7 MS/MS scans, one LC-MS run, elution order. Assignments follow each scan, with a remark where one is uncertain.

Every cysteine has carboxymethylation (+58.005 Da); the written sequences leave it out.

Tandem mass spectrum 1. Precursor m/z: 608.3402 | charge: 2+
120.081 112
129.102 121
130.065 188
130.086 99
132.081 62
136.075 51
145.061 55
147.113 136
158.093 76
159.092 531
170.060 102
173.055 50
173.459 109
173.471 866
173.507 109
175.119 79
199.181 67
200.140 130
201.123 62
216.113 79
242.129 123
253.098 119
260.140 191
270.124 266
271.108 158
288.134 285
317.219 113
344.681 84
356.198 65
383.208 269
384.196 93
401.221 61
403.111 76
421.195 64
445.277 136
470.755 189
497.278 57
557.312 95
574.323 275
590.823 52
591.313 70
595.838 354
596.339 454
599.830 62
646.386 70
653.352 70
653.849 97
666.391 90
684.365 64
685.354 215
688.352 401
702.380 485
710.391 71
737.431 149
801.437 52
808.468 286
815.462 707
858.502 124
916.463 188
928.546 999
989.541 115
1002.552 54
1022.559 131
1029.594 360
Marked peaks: 928.546: y8 | 815.462: y7 | 159.092: Imm-W | 702.380: y6 | 1029.594: y9 | 288.134: b2 | 574.323: y5 | 383.208: b3-H2O | 270.124: b2-H2O | 685.354: y6-NH3 | 260.140: a2 | 147.113: y1 | 445.277: y4 | 129.102: y1-H2O | 317.219: y3 | 130.086: y1-NH3 | 684.365: y6-H2O | 599.830: parent-NH3 2+ | 401.221: b3
Sequence: WTLLQEQGIK, very high, 99%
Error: -0.1 ppm | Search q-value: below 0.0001 | Precursor neutral mass: 1214.666 Da | Order taken from the database: G8-I9

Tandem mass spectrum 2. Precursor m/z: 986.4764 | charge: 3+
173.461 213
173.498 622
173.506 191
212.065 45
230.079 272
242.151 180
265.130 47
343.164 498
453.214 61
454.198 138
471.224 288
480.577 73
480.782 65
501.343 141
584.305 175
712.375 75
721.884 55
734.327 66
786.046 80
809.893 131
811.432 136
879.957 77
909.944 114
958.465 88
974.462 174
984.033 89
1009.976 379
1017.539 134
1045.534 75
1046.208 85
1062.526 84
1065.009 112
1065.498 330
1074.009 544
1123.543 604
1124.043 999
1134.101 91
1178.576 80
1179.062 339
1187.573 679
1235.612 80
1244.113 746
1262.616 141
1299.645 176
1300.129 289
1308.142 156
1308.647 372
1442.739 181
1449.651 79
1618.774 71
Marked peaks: 1124.043: y20 2+ iso1 | 1244.113: y22 2+ | 1187.573: y21 2+ | 1123.543: y20 2+ | 1074.009: y19 2+ | 343.164: b3 | 1009.976: y18 2+ | 1308.647: y23 2+ iso1 | 1179.062: y21-NH3 2+ | 1065.498: y19-NH3 2+ | 471.224: b4 | 230.079: b2 | 242.151: int(LQ) | 1299.645: y23-NH3 2+ | 584.305: b5 | 974.462: y17 2+ | 1308.142: y23 2+ | 1262.616: y10 | 501.343: y4 | 454.198: b4-NH3 | 811.432: b7 | 809.893: y14 2+ | 909.944: y16 2+ | 1065.009: y19-H2O 2+ | 1062.526: y8 | 1235.612: y22-NH3 2+ | 1178.576: y21-H2O 2+ | 712.375: b6 | 1618.774: y14 | 453.214: b4-H2O | 212.065: b2-H2O
Sequence: NDLQLQVQAEAEGLADAEERCDQLIK, very high, 99%
Error: -0.3 ppm | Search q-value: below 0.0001 | Precursor neutral mass: 2956.407 Da | Order taken from the database: N1-D2, A11-E12, G13-D16, A17-E18, E19-D22, Q23-K26

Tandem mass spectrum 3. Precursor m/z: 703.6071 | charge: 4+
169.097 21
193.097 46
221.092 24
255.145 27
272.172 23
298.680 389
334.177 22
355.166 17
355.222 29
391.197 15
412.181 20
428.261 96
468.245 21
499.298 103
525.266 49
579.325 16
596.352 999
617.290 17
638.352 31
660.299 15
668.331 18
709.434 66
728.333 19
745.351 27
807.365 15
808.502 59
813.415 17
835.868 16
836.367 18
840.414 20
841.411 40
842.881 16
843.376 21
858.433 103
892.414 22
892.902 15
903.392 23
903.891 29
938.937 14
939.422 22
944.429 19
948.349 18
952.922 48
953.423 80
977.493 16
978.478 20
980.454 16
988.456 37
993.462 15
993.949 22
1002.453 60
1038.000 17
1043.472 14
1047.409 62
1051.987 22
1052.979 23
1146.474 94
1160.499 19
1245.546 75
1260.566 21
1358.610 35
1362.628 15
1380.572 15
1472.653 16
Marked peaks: 596.352: y6 | 298.680: y6 2+ | 858.433: b8 | 499.298: y5 | 428.261: y4 | 953.423: b17 2+ iso1 | 709.434: y7 | 1002.453: b18 2+ | 808.502: y8 | 952.922: b17 2+ | 193.097: a2 | 841.411: b8-NH3 | 903.891: b16 2+ iso1 | 355.222: y7 2+ | 255.145: y2-NH3 | 745.351: b7 | 221.092: b2 | 272.172: y2 | 903.392: b16 2+ | 334.177: b3 | 993.949: b18-NH3 2+ | 1051.987: b19 2+ | 169.097: int(PA) | 468.245: int(PEQL) | 412.181: int(GPEQ) | 617.290: b6 | 977.493: y18 2+ | 579.325: y6-NH3 | 993.462: b18-H2O 2+ | 391.197: b4 | 1043.472: b19-NH3 2+
Sequence: GYLGPEQLPDCLKGCDVVVIPAGVPR, very high, 99%
Error: +0.4 ppm | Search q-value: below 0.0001 | Precursor neutral mass: 2810.399 Da | Order taken from the database: G1-Y2, P5-E6, P9-D16, G23-V24, P25-R26

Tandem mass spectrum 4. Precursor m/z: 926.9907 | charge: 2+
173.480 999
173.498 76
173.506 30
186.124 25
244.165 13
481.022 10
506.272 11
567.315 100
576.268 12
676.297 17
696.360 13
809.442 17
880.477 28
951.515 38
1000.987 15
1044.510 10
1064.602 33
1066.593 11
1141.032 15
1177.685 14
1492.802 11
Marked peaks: 567.315: y5 | 951.515: y9 | 1064.602: y10 | 880.477: y8 | 186.124: a2 | 676.297: b6 | 809.442: y7 | 1177.685: y11 | 244.165: y2 | 696.360: y6 | 1492.802: y14
Sequence: NVFDEAILAALEPPEPK, very high, 99%
Error: +2.7 ppm | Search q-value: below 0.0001 | Source protein: Cell division control protein 42 homolog (CDC42, Q007T2) | Precursor neutral mass: 1851.967 Da | Order taken from the database: N1-F3, D4-A6, P13-E15, P16-K17

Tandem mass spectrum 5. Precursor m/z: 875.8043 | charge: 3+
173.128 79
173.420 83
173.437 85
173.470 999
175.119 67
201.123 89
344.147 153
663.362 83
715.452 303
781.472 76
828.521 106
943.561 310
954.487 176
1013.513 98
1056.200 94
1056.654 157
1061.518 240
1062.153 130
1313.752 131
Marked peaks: 943.561: y9 | 715.452: y7 | 1056.654: y10 | 1313.752: y12 | 828.521: y8 | 1013.513: b10 | 201.123: b2 | 173.128: a2 | 175.119: y1
Sequence: TVASPDVTLEEAVEQIDIGGVTLLR, high, 90%
Error: +0.1 ppm | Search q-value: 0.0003 | Precursor neutral mass: 2624.391 Da | Order taken from the database: T1-V2, A3-E10, E11-V13, E14-Q15, G19-L24

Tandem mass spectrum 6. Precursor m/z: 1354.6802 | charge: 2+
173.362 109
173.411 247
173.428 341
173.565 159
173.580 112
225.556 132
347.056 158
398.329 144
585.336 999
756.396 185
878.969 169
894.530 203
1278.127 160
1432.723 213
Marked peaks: 585.336: y5 | 1432.723: y13 | 894.530: y8 | 756.396: b7-H2O
Sequence: VLLSICSLLCDPNPDDPLVPEIAR, low, 60%
Precursor neutral mass: 2707.346 Da

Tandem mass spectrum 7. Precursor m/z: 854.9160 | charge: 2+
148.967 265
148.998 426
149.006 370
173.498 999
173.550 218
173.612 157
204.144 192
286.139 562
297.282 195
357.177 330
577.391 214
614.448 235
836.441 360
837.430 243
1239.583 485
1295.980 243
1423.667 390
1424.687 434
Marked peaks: 286.139: b3 | 1239.583: y9 | 1423.667: y11 | 836.441: y6 | 357.177: b4
Sequence: DAVALCELFNWLEK, high, 90%
Error: -0.2 ppm | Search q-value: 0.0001 | Precursor neutral mass: 1707.817 Da | Order taken from the database: D1-V3, C6-L8, F9-K14

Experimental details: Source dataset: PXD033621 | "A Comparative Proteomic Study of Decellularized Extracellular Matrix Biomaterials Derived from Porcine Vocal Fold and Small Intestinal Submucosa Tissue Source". Taxonomy: Sus scrofa. The study compares the proteomes of decellularized extracellular matrix (dECM) biomaterials from two porcine tissue sources. Native vocal fold tissue, vocal fold dECM, and a commercial small intestinal submucosa dECM were each analysed in six runs. Recorded for this sample: material: vocal fold; treatment: native (not decellularized). Protease used: trypsin. Mass spectrometer: Orbitrap Fusion.